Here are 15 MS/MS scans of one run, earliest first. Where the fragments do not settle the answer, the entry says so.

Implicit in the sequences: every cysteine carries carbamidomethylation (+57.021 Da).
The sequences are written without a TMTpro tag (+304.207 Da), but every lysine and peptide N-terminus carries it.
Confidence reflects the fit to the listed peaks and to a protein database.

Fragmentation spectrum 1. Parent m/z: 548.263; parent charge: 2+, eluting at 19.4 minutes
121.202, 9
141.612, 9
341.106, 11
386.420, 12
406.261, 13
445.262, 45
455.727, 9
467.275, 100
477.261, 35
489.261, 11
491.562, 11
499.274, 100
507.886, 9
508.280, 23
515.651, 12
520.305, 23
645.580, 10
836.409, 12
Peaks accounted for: -
Suggested sequence: unassigned
Measured neutral mass: 1094.511 Da

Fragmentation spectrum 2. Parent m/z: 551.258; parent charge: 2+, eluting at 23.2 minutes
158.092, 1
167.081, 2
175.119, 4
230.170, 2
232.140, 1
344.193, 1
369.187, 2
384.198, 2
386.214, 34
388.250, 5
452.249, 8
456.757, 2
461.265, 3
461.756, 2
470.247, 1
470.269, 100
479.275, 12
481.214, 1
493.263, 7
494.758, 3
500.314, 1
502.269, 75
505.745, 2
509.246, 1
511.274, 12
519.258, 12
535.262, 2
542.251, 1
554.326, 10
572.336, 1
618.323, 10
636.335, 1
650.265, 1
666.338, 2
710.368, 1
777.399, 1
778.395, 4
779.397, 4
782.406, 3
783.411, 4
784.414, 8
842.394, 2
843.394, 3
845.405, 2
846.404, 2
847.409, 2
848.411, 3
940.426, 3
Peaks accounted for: y1 (175.119); y2 (232.140); y4 (386.214); y6 (650.265); b1 (452.249); y1-NH3 (158.092); y4-NH3 (369.187); b3-H3PO4 (618.323); parent-H3PO4²⁺ (502.269); parent-CH4SO²⁺ (519.258); parent-H2O²⁺ (542.251)
Suggested sequence: M[Oxidation]PS[Phospho]PGGR
Est. probability: 0.60
Measured neutral mass: 1100.501 Da

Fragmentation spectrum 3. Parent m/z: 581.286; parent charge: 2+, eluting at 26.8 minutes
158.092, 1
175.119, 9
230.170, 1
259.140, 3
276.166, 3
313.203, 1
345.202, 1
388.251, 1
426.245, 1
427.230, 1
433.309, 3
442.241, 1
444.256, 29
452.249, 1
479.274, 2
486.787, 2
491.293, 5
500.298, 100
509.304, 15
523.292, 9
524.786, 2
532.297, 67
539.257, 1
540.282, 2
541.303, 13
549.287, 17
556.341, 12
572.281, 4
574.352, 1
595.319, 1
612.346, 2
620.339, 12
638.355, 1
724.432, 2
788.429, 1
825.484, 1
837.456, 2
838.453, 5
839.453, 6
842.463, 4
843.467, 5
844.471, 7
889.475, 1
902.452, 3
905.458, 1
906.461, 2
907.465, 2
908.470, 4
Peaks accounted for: y1 (175.119); y2 (276.166); y4 (444.256); b1 (452.249); y1-NH3 (158.092); y2-NH3 (259.140); y4-H2O (426.245); y4-NH3 (427.230); y6-H3PO4 (612.346); b3-H3PO4 (620.339); b5-H3PO4 (788.429); b6-H3PO4 (889.475); parent-H3PO4²⁺ (532.297); parent-CH4SO²⁺ (549.287); parent-H2O²⁺ (572.281)
Suggested sequence: M[Oxidation]VS[Phospho]PATR
Est. probability: 0.80
Measured neutral mass: 1160.557 Da

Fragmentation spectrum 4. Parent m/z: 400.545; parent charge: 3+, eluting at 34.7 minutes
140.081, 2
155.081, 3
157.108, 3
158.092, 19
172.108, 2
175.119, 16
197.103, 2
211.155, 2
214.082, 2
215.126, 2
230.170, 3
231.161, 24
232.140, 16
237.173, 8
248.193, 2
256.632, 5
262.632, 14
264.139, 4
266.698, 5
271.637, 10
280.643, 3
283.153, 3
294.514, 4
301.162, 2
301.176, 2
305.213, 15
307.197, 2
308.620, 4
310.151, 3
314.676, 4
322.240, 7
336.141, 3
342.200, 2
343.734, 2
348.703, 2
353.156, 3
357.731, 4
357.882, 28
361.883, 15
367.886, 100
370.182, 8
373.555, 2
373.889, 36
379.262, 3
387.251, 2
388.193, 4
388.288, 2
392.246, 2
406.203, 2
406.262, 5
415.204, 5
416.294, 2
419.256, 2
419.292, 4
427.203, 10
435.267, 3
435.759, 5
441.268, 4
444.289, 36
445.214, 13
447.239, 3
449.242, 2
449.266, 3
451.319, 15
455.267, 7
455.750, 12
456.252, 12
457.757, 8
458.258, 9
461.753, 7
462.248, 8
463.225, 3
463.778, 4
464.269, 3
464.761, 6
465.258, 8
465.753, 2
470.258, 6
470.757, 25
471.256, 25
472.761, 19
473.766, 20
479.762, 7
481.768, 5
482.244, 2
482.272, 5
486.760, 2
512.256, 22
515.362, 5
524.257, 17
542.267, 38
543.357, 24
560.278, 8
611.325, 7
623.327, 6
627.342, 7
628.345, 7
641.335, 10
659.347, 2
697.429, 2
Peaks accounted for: y1 (175.119); y2 (232.140); b1²⁺ (231.161); b4²⁺ (357.731); y1-H2O (157.108); y1-NH3 (158.092); y3-H3PO4 (301.162); y4-H3PO4 (388.193); y5-H3PO4 (445.214); y6-H3PO4 (542.267); y6-H3PO4²⁺ (271.637); y7-H3PO4 (641.335); b2-NH3 (543.357); b4-NH3 (697.429); b5-H2O²⁺ (392.246); b6-H3PO4²⁺ (435.759); b7-H3PO4²⁺ (464.269); parent-H3PO4³⁺ (367.886); cleaved tag (305.213)
Suggested sequence: RVPGSS[Phospho]GR
Est. probability: 0.60
Other candidates: RVPGS[Phospho]SGR (0.35)
The fragments leave the site open.
Protein's organism: Homo sapiens | Measured neutral mass: 1198.613 Da

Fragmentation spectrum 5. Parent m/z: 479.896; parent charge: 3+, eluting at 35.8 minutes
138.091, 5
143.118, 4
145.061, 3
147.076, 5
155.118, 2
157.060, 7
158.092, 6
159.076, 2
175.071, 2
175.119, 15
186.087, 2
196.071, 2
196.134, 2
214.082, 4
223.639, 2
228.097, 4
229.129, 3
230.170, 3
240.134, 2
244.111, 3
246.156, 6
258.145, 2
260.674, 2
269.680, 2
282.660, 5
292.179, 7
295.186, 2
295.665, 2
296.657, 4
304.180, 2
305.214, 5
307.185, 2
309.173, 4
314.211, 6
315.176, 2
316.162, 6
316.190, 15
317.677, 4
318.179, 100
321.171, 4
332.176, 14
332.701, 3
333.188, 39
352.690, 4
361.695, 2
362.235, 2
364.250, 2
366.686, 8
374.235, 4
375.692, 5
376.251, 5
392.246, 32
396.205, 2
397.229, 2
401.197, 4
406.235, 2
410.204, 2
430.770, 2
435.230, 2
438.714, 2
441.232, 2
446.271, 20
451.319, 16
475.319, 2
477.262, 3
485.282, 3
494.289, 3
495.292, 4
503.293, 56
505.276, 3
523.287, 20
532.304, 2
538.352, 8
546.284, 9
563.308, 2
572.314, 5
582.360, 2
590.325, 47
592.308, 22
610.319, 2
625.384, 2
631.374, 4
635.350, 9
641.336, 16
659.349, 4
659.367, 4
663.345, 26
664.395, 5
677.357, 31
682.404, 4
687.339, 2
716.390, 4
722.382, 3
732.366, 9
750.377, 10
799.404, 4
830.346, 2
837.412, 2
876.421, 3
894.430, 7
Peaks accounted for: y1 (175.119); y2 (246.156); y3 (333.188); y4 (446.271); y4²⁺ (223.639); y5 (503.293); y6 (590.325); y6²⁺ (295.665); y7 (677.357); b1 (392.246); b2 (523.287); y1-NH3 (158.092); y2-NH3 (229.129); y3-H2O (315.176); y3-NH3 (316.162); y5-H2O (485.282); y6-H2O (572.314); y7-H2O (659.349); b2-H2O (505.276); b3-H3PO4 (592.308); b4-H3PO4 (663.345); b5-H3PO4 (750.377); b5-H2O (830.346); b6-H3PO4 (837.412); b7-H3PO4 (894.430); a1 (364.250); a2 (495.292); int SG (145.061); int SS-CO (147.076); int SS-H2O (157.060); int AS (159.076); int SS (175.071); int SGL-H2O (240.134); int SGL (258.145); cleaved tag (305.214)
Suggested sequence: SMS[Phospho]ASSGLSAR
Est. probability: 0.99
Mods: phosphorylation on S3 | Backbone bonds with an ion: 9 of 10 | Protein's organism: Homo sapiens | Measured neutral mass: 1436.666 Da

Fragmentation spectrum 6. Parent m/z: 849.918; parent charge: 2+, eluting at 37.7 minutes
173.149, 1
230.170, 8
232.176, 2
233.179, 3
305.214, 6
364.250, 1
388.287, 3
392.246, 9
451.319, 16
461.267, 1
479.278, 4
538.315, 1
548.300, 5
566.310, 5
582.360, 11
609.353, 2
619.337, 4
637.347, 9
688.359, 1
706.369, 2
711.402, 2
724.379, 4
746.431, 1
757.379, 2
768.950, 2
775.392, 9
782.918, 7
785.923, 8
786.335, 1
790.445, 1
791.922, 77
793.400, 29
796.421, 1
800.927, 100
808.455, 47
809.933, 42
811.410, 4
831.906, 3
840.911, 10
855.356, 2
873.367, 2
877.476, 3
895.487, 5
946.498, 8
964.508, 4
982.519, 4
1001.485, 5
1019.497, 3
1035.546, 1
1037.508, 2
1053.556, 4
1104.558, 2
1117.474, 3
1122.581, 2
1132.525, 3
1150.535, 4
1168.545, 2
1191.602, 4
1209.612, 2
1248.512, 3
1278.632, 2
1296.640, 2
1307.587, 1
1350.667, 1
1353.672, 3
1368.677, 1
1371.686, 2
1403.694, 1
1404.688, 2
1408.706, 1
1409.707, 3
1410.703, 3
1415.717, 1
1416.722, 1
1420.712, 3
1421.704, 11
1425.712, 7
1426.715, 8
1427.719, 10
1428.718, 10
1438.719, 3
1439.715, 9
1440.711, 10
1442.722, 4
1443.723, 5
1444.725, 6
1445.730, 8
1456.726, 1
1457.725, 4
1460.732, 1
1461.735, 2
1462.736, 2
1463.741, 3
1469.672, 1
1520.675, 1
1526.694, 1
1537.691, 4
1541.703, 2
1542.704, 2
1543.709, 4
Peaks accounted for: y1 (451.319); y2 (582.360); y3 (711.402); y4 (808.455); y9 (1307.587); b1 (392.246); b2 (479.278); b3 (566.310); b4 (637.347); b5 (724.379); b8 (1117.474); b9 (1248.512); y4-H2O (790.445); y5-H3PO4 (877.476); y6-H3PO4 (964.508); y7-H3PO4 (1035.546); y8-H3PO4 (1122.581); y9-H3PO4 (1209.612); b2-H2O (461.267); b3-H2O (548.300); b4-H2O (619.337); b5-H2O (706.369); b6-H3PO4 (793.400); b6-H2O (873.367); b8-H3PO4 (1019.497); b9-H3PO4 (1150.535); a1 (364.250); a3 (538.315); a4 (609.353); parent-H3PO4²⁺ (800.927); parent-H2O²⁺ (840.911); cleaved tag (305.214)
Suggested sequence: SSSASS[Phospho]PEMK
Est. probability: 0.65
Other candidates: SSSAS[Phospho]SPEMK (0.20); SSS[Phospho]ASSPEMK (0.15)
The fragments leave the site open.
Protein's organism: Homo sapiens | Measured neutral mass: 1697.821 Da

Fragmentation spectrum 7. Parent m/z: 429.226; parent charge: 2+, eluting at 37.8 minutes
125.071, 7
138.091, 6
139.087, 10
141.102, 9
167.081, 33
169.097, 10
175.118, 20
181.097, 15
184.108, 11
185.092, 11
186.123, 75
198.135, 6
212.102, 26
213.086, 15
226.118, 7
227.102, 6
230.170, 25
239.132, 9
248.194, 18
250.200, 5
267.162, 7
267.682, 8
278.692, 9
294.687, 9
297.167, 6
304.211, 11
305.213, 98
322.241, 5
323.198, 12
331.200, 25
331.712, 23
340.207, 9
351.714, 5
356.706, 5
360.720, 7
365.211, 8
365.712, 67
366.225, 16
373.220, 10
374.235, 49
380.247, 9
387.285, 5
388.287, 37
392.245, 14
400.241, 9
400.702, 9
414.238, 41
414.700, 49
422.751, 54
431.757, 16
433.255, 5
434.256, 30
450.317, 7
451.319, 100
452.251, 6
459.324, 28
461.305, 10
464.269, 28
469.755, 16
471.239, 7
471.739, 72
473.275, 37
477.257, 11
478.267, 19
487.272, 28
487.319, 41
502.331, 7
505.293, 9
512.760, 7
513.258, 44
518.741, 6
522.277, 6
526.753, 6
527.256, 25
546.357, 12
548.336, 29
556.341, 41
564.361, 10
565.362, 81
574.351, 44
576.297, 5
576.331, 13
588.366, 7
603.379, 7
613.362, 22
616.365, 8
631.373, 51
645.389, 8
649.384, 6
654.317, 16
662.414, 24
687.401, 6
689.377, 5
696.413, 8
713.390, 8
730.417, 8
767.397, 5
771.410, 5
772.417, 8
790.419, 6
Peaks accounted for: -
Suggested sequence: no peptide assigned
Measured neutral mass: 856.437 Da

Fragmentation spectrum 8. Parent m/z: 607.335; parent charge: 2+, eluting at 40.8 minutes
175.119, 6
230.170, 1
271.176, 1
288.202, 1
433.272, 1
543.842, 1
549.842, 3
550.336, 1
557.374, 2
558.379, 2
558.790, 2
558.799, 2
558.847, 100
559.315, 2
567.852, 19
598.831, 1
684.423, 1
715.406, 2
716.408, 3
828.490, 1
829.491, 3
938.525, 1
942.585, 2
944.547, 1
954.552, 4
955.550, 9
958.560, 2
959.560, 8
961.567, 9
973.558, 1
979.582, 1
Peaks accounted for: y1 (175.119); y2 (288.202); y5 (557.374); b1 (433.272); y2-NH3 (271.176); b3-H3PO4 (559.315); b5-H3PO4 (715.406); b6-H3PO4 (828.490); parent-NH3²⁺ (598.831)
Suggested sequence: QGS[Phospho]GVILR
Est. probability: 0.90
Mods: phosphorylation on S3 | Backbone bonds with an ion: 4 of 7 | Protein's organism: Homo sapiens | Measured neutral mass: 1212.655 Da

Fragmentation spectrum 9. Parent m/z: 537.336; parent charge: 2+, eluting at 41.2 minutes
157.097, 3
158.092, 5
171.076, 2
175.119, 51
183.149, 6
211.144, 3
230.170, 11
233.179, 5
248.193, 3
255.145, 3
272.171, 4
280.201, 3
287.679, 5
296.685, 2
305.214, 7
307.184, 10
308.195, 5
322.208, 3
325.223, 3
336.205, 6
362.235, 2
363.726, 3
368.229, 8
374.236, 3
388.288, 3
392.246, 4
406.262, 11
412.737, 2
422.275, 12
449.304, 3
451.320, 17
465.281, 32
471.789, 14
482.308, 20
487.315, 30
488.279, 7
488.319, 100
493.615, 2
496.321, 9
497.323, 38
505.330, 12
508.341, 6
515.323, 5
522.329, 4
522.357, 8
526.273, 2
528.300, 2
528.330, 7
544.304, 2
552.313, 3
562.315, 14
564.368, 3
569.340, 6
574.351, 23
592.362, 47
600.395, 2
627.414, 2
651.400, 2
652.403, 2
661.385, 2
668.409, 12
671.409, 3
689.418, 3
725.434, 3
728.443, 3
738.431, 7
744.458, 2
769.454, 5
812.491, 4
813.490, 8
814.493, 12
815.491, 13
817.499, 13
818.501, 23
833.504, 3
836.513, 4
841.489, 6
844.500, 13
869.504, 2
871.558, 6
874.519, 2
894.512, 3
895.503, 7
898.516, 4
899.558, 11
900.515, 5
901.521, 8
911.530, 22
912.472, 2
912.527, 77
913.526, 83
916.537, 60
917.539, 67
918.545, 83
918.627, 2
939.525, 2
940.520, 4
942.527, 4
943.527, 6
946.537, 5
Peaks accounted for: y1 (175.119); y4 (482.308); y5 (569.340); y6 (668.409); b1 (406.262); b2 (505.330); b3 (592.362); b4 (689.418); b6 (899.558); y1-NH3 (158.092); y3-NH3 (368.229); y4-NH3 (465.281); y5-NH3 (552.313); b2-H2O (487.315); b3-H2O (574.351); b4-H2O (671.409); a3 (564.368); a6 (871.558); parent-H2O²⁺ (528.330); int PPI (308.195); cleaved tag (305.214)
Suggested sequence: TVSPPIR
Est. probability: 0.60
Measured neutral mass: 1072.657 Da

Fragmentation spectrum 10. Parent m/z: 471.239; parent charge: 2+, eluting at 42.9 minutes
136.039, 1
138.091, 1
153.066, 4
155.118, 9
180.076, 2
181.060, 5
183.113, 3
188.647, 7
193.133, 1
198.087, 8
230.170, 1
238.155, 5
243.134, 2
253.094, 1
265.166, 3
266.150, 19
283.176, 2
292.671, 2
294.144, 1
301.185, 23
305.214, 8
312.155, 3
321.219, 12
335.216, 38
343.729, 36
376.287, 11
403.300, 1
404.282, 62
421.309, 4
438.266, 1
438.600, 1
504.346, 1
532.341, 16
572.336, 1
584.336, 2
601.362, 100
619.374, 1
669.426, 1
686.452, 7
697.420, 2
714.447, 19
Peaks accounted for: -
Suggested sequence: unidentified
Measured neutral mass: 940.463 Da

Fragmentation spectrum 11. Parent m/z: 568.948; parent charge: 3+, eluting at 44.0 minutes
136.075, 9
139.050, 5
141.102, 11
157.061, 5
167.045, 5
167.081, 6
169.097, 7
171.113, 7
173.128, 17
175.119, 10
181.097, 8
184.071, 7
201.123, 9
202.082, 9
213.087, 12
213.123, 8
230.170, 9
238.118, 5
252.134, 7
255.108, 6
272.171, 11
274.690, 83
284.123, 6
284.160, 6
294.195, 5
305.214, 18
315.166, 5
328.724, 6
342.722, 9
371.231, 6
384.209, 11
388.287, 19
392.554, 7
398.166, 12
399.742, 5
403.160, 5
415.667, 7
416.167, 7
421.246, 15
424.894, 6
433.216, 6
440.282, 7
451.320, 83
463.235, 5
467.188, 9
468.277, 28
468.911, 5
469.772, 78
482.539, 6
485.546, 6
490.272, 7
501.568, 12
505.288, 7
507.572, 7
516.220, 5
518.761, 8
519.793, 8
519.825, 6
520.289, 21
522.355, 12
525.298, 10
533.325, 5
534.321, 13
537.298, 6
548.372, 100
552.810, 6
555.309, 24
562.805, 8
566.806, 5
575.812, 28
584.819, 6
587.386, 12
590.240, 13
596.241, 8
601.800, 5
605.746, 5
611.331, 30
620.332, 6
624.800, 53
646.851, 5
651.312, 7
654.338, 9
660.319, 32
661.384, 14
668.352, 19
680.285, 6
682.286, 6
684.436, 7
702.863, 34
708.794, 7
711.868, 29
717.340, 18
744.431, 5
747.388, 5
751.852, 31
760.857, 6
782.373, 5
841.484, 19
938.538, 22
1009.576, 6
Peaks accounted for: -
Suggested sequence: none found
Measured neutral mass: 1703.822 Da

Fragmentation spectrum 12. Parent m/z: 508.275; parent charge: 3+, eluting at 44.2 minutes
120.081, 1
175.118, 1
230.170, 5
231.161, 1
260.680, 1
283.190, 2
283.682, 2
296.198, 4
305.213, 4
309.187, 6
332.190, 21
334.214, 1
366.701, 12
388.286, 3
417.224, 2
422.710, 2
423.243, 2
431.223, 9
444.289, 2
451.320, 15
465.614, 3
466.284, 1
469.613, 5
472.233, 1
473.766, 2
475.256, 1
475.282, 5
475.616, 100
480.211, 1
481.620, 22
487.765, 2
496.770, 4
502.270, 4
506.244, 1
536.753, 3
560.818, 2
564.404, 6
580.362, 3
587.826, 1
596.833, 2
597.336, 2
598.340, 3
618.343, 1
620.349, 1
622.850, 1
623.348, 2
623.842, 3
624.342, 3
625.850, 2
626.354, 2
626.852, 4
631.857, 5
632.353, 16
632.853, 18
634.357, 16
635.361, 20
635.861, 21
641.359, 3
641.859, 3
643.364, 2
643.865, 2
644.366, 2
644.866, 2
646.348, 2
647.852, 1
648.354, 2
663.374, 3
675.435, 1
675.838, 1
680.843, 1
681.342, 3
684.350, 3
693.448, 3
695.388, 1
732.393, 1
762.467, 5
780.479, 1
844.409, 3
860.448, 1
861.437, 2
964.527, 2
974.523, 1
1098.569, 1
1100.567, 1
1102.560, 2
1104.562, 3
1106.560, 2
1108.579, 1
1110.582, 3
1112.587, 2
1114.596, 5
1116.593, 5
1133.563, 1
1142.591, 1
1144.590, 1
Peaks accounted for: y1 (451.320); y2 (564.404); y3 (693.448); y4 (860.448); b1²⁺ (231.161); b3 (663.374); b3²⁺ (332.190); b5²⁺ (480.211); b6²⁺ (536.753); y3-H2O (675.435); y4-H3PO4 (762.467); y6-H3PO4 (964.527); b3-NH3 (646.348); b4-H3PO4 (732.393); b4-H3PO4²⁺ (366.701); b5-H3PO4 (861.437); b5-H3PO4²⁺ (431.223); b6-H3PO4 (974.523); b6-H3PO4²⁺ (487.765); parent-H3PO4³⁺ (475.616); parent-H2O³⁺ (502.270); cleaved tag (305.213)
Suggested sequence: RSDS[Phospho]ELK
Est. probability: 0.80
Measured neutral mass: 1521.803 Da

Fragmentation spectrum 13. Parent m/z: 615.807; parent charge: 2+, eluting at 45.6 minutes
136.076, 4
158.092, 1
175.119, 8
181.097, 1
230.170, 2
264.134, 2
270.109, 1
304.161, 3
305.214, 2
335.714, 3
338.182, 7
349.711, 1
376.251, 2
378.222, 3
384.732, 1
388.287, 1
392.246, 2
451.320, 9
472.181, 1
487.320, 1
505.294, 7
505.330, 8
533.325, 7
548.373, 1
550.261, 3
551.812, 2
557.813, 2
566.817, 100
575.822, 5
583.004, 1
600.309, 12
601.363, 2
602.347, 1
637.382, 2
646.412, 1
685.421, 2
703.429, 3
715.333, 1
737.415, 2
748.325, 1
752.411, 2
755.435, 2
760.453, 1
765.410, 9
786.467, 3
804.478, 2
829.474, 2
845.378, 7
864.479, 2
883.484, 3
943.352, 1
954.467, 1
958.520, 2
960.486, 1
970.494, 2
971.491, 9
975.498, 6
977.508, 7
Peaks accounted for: y1 (175.119); y2 (304.161); b2 (533.325); b3 (646.412); b4 (703.429); b5 (760.453); y1-NH3 (158.092); y6-H3PO4 (600.309); y7-H3PO4 (715.333); b4-H2O (685.421); b6-H3PO4 (829.474); b7-H3PO4 (958.520); a2 (505.330); parent-H3PO4²⁺ (566.817); cleaved tag (305.214)
Suggested sequence: LDLGGS[Phospho]ER
Est. probability: 0.95
Mods: phosphorylation on S6 | Backbone bonds with an ion: 6 of 7 | Protein's organism: Homo sapiens | Measured neutral mass: 1229.599 Da

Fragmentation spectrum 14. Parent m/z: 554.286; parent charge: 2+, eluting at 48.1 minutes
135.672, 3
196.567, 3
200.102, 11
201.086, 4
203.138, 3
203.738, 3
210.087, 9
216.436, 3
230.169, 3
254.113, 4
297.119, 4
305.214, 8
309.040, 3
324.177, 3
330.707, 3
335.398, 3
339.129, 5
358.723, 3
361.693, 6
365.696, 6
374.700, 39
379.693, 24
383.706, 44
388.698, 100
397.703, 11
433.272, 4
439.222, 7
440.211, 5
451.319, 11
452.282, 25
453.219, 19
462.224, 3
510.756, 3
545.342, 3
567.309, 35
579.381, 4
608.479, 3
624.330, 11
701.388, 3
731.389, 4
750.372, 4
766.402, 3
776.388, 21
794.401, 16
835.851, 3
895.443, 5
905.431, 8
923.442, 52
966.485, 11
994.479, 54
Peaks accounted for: -
Suggested sequence: unknown
Measured neutral mass: 1106.557 Da

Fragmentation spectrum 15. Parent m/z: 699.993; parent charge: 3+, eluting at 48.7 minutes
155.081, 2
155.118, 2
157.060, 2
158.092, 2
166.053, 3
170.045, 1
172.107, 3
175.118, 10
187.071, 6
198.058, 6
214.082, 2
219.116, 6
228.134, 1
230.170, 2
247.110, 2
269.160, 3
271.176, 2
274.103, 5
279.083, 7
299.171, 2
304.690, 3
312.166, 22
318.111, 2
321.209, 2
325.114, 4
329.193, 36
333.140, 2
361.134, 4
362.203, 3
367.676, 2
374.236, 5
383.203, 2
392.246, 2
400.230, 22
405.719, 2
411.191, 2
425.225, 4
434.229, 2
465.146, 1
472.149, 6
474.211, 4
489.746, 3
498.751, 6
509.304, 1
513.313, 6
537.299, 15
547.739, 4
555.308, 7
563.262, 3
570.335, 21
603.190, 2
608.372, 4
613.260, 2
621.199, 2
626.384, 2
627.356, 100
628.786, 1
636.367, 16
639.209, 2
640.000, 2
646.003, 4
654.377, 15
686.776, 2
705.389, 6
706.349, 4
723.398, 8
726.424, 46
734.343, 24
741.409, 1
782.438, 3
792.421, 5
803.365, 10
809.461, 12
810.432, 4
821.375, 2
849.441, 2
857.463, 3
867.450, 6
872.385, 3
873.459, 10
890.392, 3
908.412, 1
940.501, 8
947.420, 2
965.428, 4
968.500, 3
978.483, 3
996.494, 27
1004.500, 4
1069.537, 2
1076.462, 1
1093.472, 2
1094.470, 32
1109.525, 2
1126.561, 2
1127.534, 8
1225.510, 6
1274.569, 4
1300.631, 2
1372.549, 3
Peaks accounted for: y1 (175.118); y3 (329.193); y4 (400.230); y5 (513.313); y6 (570.335); y7 (627.356); y8 (726.424); y9 (873.459); y10 (1004.500); b3 (734.343); b4 (821.375); b5 (908.412); b6 (965.428); b7 (1094.470); b8 (1225.510); b9 (1372.549); y1-NH3 (158.092); y3-NH3 (312.166); y4-NH3 (383.203); y9-CH4SO (809.461); y10-CH4SO (940.501); y11-CH4SO (1069.537); y12-CH4SO (1126.561); y14-CH4SO (1300.631); b2-H3PO4 (537.299); b3-H3PO4 (636.367); b4-H3PO4 (723.398); b4-H2O (803.365); b5-H3PO4 (810.432); b5-H2O (890.392); b6-H3PO4 (867.450); b6-H2O (947.420); b7-H3PO4 (996.494); b7-H2O (1076.462); b8-H3PO4 (1127.534); b9-H3PO4 (1274.569); a3 (706.349); int PG (155.081); int GE (187.071); int M[Oxidation]V-CO (219.116); int GGL (228.134); int M[Oxidation]V (247.110); int SGE (274.103); int MM[Oxidation] (279.083); int GGLA (299.171); int GEM (318.111); int SSGE (361.134); int GEMM[Oxidation] (465.146)
Suggested sequence: S[Phospho]YVSSGEMM[Oxidation]VGGLAPGR
Est. probability: 0.95
Mods: phosphorylation on S1 and oxidation on M9 | Backbone bonds with an ion: 13 of 16 | Protein's organism: Homo sapiens | Measured neutral mass: 2096.957 Da

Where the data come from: Species of origin: Homo sapiens. Sample details: run type: fraction series; extract: Fe-NTA phosphopeptide enrichment; fraction: 4. Digested with trypsin. For these measurements the instrument was Orbitrap Ascend and fragmentation was done by HCD.